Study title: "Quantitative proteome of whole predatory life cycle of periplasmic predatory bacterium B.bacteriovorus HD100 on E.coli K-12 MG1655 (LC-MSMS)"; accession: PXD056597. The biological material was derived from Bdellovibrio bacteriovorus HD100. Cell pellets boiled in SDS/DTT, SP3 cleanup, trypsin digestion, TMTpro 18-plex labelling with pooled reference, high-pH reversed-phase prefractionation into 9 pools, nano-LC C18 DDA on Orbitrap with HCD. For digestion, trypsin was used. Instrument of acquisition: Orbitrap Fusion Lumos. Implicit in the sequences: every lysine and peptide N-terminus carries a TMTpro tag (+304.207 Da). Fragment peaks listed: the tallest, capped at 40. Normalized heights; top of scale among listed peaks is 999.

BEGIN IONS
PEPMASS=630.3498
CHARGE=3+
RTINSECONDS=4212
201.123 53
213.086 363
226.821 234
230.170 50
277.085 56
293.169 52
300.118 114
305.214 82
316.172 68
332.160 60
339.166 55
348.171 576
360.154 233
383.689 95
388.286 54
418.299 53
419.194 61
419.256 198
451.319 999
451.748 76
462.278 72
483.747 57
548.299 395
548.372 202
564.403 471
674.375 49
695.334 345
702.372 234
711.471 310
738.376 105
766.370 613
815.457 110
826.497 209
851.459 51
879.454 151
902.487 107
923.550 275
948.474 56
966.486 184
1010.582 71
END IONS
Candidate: NEM[+15.9949]ALSPDFIK
Reliability: 0.99
PTMs: oxidation on M3 | Formula: C72[13C]14H139N15[15N]4O25S | Calculated monoisotopic mass: 1888.0261 Da | Mass error: +0.8 ppm | Bond coverage: 10 of 10 | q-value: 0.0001 | From protein: Citrate synthase (citZ, Q6MQB4) | Species: Bdellovibrio bacteriovorus | Neutral mass: 1888.028 Da
Matched peaks:
201.123  int. LS
213.086  int. PD
277.085  int. EM[+15.9949]
300.118  int. SPD
305.214  whole tag
360.154  int. PDF
419.194  int. M[+15.9949]ALS
419.256  b1
451.319  y1
462.278  y5(2+)
548.299  b2
564.403  y2
695.334  b3
702.372  b4-CH4SO
711.471  y3
738.376  a4
766.370  b4
815.457  b5-CH4SO
826.497  y4
851.459  a5
879.454  b5
902.487  b6-CH4SO
923.550  y5
948.474  b6-H2O
966.486  b6
1010.582  y6